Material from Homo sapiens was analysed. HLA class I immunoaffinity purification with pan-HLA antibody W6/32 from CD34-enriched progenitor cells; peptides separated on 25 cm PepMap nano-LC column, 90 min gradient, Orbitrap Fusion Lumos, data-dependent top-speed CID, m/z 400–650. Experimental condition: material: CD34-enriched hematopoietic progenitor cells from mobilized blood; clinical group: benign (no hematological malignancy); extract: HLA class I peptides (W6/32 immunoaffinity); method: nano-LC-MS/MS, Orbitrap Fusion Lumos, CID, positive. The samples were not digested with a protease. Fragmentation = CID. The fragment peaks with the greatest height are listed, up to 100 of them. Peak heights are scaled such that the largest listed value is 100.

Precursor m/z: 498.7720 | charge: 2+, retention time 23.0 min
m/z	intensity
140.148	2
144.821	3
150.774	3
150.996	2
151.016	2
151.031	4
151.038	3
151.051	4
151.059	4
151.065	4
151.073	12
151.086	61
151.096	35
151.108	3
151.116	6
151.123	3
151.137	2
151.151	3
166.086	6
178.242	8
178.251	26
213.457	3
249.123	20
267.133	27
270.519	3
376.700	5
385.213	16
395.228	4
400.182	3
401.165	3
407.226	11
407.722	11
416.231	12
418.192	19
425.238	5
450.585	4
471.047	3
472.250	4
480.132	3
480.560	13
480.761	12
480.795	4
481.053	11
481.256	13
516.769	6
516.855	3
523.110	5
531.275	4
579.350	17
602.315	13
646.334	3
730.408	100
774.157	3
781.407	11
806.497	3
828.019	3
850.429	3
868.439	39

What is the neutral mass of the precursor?
By the relation M = (m/z − 1.00728) × 2, M is 995.529 Da.

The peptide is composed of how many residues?
9 residues.

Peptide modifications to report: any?
No, nothing to report.

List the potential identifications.
KSSDIAKTF
P(correct): 99%
Next best: nothing close

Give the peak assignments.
[(166.086, "y1"), (267.133, "y2"), (395.228, "y3"), (579.350, "y5"), (781.407, "y7"), (868.439, "y8"), (418.192, "b4"), (531.275, "b5"), (602.315, "b6"), (730.408, "b7"), (416.231, "b8^2+"), (249.123, "y2-H2O"), (850.429, "y8-H2O"), (400.182, "b4-H2O"), (401.165, "b4-NH3"), (407.226, "b8-H2O^2+"), (407.722, "b8-NH3^2+")]

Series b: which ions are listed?
b4, b5, b6, b7 and b8.

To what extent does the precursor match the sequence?
The deviation from the calculated m/z of 498.7717 is +0.7 ppm.

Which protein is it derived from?
Plastin-3 (PLS3, P13797), residues 85 to 93.

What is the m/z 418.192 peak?
m/z 418.192, ion b4, the first 4 residues (KSSD), charge 1+.